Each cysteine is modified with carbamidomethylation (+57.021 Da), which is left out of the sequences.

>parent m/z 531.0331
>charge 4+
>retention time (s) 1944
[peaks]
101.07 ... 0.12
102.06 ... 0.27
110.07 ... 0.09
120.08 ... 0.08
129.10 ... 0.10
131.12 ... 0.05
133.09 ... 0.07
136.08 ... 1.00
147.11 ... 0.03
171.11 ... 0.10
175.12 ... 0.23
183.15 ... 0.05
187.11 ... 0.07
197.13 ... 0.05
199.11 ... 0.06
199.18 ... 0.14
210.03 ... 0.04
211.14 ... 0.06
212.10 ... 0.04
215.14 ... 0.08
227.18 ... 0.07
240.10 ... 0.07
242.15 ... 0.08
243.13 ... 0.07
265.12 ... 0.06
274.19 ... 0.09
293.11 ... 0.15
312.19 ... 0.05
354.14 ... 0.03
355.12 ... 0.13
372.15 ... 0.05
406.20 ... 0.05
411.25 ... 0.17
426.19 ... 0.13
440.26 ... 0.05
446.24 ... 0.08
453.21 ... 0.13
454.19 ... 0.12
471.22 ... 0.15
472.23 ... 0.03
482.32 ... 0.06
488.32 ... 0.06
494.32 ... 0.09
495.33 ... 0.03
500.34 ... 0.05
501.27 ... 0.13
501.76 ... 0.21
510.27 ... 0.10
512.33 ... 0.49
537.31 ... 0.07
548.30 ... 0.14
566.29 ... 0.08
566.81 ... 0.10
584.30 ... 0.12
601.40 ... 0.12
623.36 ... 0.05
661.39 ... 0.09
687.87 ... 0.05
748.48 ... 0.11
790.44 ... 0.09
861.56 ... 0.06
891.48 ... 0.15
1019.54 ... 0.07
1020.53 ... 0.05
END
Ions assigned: [(175.12, "y1 +R"), (274.19, "y2 +V"), (411.25, "y3 +H"), (548.30, "y4 +H"), (661.39, "y5 +L"), (790.44, "y6 +E"), (891.48, "y7 +T"), (446.24, "y7²⁺"), (1019.54, "y8 +Q"), (510.27, "y8²⁺"), (566.81, "y9²⁺ +I"), (623.36, "y10²⁺ +L"), (687.87, "y11²⁺ +E"), (372.15, "b3 +QQD"), (471.22, "b4 +V"), (584.30, "b5 +I"), (501.27, "y8-H2O²⁺"), (501.76, "y8-NH3²⁺"), (240.10, "b2-NH3"), (354.14, "b3-H2O"), (355.12, "b3-NH3"), (453.21, "b4-H2O"), (454.19, "b4-NH3"), (566.29, "b5-H2O"), (101.07, "a1"), (199.18, "int(LI-CO)"), (215.14, "int(EL-CO)"), (227.18, "int(LI)"), (242.15, "int(IQ)"), (243.13, "int(EL)"), (265.12, "int(YE-CO)"), (293.11, "int(YE)"), (406.20, "int(IYE)"), (102.06, "imm E"), (110.07, "imm H"), (136.08, "imm Y")]
Shortlist: {"QQDVIYELIQTELHHVR": "confident, 99%"}
PTMs: none
Molecular formula: C94H149N27O29
Calculated monoisotopic mass: 2120.1015 Da
Mass error: +0.9 ppm
Intensity explained: 68%
From protein: Rho guanine nucleotide exchange factor 2 (ARHGEF2, Q92974)
Position in protein: 236-252
Organism: Homo sapiens
Residues whose order the peaks leave open: Q1-D3

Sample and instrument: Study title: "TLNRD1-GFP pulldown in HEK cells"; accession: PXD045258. Sample organism: Homo sapiens. Sample details: strain: HEK293T; material: cell lysate; genotype: transient expression of GFP-TLNRD1; treatment: GFP-TLNRD1 bait; medium: DMEM with 10% fetal bovine serum; extract: GFP-Trap pulldown. The protease here was trypsin. Fragment spectra were generated by HCD and measured on Orbitrap Fusion Lumos.